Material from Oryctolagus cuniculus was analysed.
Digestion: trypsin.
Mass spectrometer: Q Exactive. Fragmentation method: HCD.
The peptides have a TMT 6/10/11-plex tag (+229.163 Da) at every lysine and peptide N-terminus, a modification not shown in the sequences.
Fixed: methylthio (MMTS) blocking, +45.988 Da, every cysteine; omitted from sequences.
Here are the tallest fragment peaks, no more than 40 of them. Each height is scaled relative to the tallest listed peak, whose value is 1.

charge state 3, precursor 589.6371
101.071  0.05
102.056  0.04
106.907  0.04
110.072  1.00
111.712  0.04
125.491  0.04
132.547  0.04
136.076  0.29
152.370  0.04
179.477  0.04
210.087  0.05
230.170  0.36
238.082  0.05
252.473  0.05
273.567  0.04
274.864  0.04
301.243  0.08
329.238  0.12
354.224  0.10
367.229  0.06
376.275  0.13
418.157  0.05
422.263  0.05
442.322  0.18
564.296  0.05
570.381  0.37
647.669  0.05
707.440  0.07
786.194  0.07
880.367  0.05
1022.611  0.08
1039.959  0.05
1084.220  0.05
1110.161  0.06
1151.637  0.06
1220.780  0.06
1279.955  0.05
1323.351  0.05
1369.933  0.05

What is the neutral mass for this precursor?
First m/z − 1.00728, then × 3: 1765.889 Da.

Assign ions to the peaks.
110.07 = imm H, 570.38 = b3, 230.17 = intact tag, 136.08 = imm Y, 442.32 = b2, 376.28 = y1, 329.24 = b1, 354.22 = b4^2+, 301.24 = a1, 707.44 = b4, 880.37 = y5-NH3, 101.07 = imm Q, 102.06 = imm E

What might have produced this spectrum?
VLQHYQECDK 99%

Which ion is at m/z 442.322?
The annotation at m/z 442.322 is b2, which stands for the first 2 residues (VL), charge 1+.

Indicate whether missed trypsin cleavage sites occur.
Zero missed sites.

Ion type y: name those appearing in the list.
y1.